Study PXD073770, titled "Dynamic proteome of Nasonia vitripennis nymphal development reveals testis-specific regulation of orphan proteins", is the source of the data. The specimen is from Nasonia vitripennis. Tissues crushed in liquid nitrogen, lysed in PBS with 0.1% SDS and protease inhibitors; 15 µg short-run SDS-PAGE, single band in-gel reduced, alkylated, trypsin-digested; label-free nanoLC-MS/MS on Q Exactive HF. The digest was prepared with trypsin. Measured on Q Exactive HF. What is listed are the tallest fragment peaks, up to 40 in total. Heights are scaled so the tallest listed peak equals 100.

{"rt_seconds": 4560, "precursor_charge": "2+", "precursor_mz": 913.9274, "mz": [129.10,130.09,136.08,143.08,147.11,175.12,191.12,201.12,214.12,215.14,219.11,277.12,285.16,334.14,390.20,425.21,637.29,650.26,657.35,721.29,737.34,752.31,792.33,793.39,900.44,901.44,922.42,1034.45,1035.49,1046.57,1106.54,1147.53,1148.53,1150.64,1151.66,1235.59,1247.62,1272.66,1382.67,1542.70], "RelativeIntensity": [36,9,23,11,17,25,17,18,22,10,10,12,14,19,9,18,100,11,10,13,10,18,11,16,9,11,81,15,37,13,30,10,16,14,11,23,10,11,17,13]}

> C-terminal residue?
The residue is arginine (R).

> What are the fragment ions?
y1	175.12
y3	425.21
y5	637.29
y6	752.31
y8	922.42
y9	1035.49
y10	1106.54
y11	1235.59
y12	1382.67
y13	1542.70
b2	143.08
b3	214.12
b4	285.16
b7	721.29
b8	792.33
internal FE	277.12
immonium Y	136.08

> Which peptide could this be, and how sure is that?
AAAAC[+57.0215]FEAIGLDPDSYR (highly likely, 90%)

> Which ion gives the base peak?
m/z 637.29 is assigned as y5, that is, the last 5 residues (PDSYR), charge 1+.

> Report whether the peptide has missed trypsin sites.
Missed cleavages: none.

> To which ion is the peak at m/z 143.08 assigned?
The ion b2 gives the peak at m/z 143.08; it corresponds to the first 2 residues (AA), charge 1+.